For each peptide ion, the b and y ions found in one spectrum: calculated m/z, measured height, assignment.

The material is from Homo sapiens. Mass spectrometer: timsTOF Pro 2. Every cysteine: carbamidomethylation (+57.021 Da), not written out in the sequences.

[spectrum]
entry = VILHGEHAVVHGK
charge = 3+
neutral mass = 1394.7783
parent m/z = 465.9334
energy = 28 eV
ProductMz, I(rel), ion
213.160, 70, b2
341.193, 50, y3
374.217, 65, y7++
429.235, 62, b8++
440.262, 73, y4
467.249, 64, y9++
520.324, 4, b5
535.778, 62, y10++
539.330, 41, y5
592.320, 48, y11++
610.367, 25, y6
648.862, 57, y12++
649.367, 100, b6
747.426, 42, y7
786.426, 5, b7
857.463, 26, b8
876.469, 25, y8
933.490, 17, y9
956.531, 39, b9

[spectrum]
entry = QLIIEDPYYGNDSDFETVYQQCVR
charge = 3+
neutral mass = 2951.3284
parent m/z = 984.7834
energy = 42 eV
ProductMz, I(rel), ion
434.218, 95, y3
468.318, 84, b4
562.277, 49, y4
597.361, 86, b5
690.335, 100, y5
712.388, 79, b6
809.440, 78, b7
853.398, 86, y6
952.467, 51, y7
972.504, 94, b8
1053.515, 69, y8
1135.567, 63, b9

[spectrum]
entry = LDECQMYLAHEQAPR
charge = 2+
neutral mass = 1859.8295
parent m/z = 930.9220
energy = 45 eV
ProductMz, I(rel), ion
272.172, 77, y2
343.209, 55, y3
358.161, 53, b3
471.267, 49, y4
518.192, 48, b4
600.310, 100, y5
646.250, 29, b5
737.369, 71, y6
777.291, 11, b6
808.406, 59, y7
921.490, 40, y8
940.354, 48, b7
1084.553, 33, y9
1215.594, 34, y10
1503.683, 33, y12

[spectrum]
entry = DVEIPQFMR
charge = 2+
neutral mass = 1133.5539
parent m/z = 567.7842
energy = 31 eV
ProductMz, I(rel), ion
453.228, 65, y3
581.286, 78, y4
678.339, 98, y5
791.423, 39, y6
920.466, 100, y7

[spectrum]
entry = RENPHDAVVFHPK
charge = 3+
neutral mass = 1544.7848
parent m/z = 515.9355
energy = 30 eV
ProductMz, I(rel), ion
375.170, 85, b6++
381.224, 88, y3
400.194, 61, b3
410.688, 52, b7++
460.223, 100, b8++
497.247, 60, b4
509.757, 71, b9++
797.467, 42, y7
820.370, 30, b7
919.438, 21, b8
1018.506, 31, b9

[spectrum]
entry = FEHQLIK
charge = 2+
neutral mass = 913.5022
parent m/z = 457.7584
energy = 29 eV
ProductMz, I(rel), ion
260.197, 58, y2
277.118, 53, b2
373.281, 61, y3
414.177, 100, b3
501.340, 60, y4
542.236, 89, b4
638.398, 70, y5
655.320, 89, b5
767.441, 76, y6
768.404, 39, b6